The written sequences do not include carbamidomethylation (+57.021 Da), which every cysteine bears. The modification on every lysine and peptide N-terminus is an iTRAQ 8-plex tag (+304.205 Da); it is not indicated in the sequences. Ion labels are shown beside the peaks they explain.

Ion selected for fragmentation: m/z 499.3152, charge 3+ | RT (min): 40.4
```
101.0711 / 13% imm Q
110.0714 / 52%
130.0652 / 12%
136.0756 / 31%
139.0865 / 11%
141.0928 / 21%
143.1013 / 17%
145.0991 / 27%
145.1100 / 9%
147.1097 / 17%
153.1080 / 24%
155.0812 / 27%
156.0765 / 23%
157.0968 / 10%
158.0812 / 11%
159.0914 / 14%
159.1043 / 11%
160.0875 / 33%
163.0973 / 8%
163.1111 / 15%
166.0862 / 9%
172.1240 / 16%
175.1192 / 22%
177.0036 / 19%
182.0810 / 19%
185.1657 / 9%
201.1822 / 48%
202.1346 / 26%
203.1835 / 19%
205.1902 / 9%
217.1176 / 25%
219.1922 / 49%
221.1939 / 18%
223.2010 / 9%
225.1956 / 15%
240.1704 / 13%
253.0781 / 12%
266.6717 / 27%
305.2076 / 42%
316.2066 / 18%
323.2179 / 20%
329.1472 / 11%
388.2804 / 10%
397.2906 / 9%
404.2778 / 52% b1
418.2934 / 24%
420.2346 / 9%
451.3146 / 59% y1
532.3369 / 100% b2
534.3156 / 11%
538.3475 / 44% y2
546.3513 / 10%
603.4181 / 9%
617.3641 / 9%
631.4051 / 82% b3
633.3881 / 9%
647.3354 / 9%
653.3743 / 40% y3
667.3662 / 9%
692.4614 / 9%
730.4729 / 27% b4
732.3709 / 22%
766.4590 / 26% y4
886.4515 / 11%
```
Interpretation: VQVVLDSK (firm, 99%)
Organism: Penaeus vannamei; Observed mass: 1494.924 Da; Residues whose order the peaks leave open: none

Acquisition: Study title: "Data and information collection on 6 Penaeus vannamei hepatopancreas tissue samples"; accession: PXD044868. The sample is from Penaeus vannamei. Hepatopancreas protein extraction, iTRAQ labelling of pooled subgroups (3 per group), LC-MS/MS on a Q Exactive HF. Recorded for this sample: material: hepatopancreas; treatment: white spot syndrome virus infection; time: 12 h post infection. Digestion enzyme: trypsin. Spectra were acquired on Q Exactive HF.